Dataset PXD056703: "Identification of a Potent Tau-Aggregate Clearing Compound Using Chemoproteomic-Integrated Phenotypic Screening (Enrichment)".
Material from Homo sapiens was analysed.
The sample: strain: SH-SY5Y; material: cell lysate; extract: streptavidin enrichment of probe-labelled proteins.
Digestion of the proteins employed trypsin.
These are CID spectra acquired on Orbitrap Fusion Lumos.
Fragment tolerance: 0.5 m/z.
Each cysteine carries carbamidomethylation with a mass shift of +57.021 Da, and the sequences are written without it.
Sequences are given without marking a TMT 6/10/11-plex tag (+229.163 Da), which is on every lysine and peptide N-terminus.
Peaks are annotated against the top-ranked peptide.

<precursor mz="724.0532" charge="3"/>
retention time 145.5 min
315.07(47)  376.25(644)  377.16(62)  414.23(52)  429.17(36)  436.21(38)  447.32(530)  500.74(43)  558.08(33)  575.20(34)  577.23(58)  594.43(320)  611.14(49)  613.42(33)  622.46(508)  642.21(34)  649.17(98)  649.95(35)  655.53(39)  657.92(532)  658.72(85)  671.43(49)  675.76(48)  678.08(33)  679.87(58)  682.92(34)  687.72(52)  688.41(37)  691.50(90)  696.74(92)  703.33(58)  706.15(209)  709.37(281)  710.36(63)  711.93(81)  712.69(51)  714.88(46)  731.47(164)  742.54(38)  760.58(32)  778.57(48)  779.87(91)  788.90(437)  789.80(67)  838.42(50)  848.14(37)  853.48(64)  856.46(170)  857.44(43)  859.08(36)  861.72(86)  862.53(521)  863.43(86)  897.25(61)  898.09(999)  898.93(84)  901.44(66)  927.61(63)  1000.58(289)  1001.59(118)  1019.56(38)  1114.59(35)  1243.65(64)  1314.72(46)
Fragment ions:
  376.25 y1 +K
  447.32 y2 +A
  594.43 y3 +F
  709.37 y4 +D
  856.46 y5 +F
  927.61 y6 +A
  414.23 b2 +AL
  901.44 b7
  1000.58 b8 +V
  500.74 b8^2
  1114.59 b9 +N
  1243.65 b10 +E
  622.46 b10^2
  1314.72 b11 +A
  657.92 b11^2
  731.47 b12^2 +F
  788.90 b13^2 +D
  862.53 b14^2 +F
  898.09 b15^2 +A
  838.42 y5-H2O
  613.42 b10-H2O^2
  779.87 b13-H2O^2
  853.48 b14-H2O^2
  377.16 y1 isotope
  710.36 y4 isotope
  857.44 y5 isotope
  1001.59 b8 isotope
Candidate sequences:
* ALGSDDLVNEAFDFAK: 0.99
Modifications: only the fixed ones
Chemical formula: C92[13C]8H154N20[15N]2O31
Calculated monoisotopic mass: 2169.1359 Da
Error: +0.8 ppm
Backbone bonds with an ion: 10 of 15
Species: Homo sapiens
Observed mass: 2169.138 Da